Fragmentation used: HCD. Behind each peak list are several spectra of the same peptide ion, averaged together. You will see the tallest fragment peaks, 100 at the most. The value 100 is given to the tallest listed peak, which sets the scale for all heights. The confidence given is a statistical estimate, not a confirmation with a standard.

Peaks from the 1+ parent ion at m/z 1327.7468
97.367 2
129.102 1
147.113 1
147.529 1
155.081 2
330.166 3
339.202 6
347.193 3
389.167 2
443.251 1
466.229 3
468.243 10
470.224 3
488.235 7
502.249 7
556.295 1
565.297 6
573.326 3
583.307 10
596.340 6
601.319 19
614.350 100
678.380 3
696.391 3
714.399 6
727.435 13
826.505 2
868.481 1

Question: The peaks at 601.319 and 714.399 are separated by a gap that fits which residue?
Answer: It works out to 113.080, which fits leucine or isoleucine (L/I) (residue mass 113.084).

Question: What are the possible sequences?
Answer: IGTTEVIPGLAEK
Match confidence: 99%
Not ruled out: n/a

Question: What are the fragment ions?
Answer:
614.350 y6
601.319 b6
727.435 y7
583.307 b6-H2O
468.243 PGLAE internal
502.249 b5
596.340 y6-H2O
339.202 PGLA internal
714.399 b7
696.391 b7-H2O
573.326 a6
347.193 y3
330.166 TEV internal
826.505 y8
389.167 GTTE internal
155.081 PG internal
868.481 b9
443.251 TEVI internal
129.102 y1-H2O
147.113 y1

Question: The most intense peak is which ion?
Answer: m/z: 614.350 | Ion: y6 | Description: the last 6 residues (PGLAEK), charge 1+